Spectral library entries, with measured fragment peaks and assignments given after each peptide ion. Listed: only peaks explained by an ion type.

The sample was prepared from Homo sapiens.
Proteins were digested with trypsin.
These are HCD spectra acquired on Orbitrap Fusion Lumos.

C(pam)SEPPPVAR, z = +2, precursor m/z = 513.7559
102.055   0.02 "Imm-E"
147.059   0.13 "a1"
175.119   0.04 "y1"
195.113   0.01 "int PP"
197.129   0.01 "int PV"
234.091   0.10 "a2"
244.075   0.07 "b2-H2O"
246.156   0.02 "y2"
262.086   0.13 "b2"
270.169   0.09 "y5^2"
318.696   0.29 "y6^2"
373.119   0.23 "b3-H2O"
391.129   0.15 "b3"
442.278   0.09 "y4"
539.331   0.19 "y5"
619.360   0.03 "y6-NH3"
636.384   1.00 "y6"
747.415   0.05 "y7-H2O"
765.426   0.16 "y7"
834.444   0.02 "y8-H2O"
852.458   0.12 "y8"
Conf.: probable, 90%

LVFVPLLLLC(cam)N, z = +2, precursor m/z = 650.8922
120.081   0.13 "Imm-F"
133.043   0.22 "Imm-C(cam)"
133.061   0.26 "y1"
183.150   0.06 "int PL-CO"
185.165   0.30 "a2"
211.144   0.13 "int PL"
213.160   0.47 "b2"
219.150   0.14 "int VF-CO"
227.176   0.10 "int LL"
246.127   0.04 "int LC(cam)-CO"
247.145   0.08 "int VF"
274.123   0.33 "int LC(cam)"
275.082   0.15 "y2-H2O"
276.066   0.18 "y2-NH3"
293.092   1.00 "y2"
324.229   0.35 "int PLL"
340.261   0.04 "int LLL"
346.214   0.03 "int VFV"
360.229   0.58 "b3"
387.208   0.11 "int LLC(cam)"
406.176   0.21 "y3"
431.301   0.09 "a4"
437.313   0.40 "int PLLL"
457.280   0.03 "int FVPL"
459.298   0.11 "b4"
519.260   0.12 "y4"
550.398   0.30 "int PLLLL"
669.435   0.07 "b6"
710.425   0.10 "int PLLLLC(cam)"
782.517   0.13 "b7"
842.479   0.30 "y7"
895.599   0.12 "b8"
Conf.: secure, 99%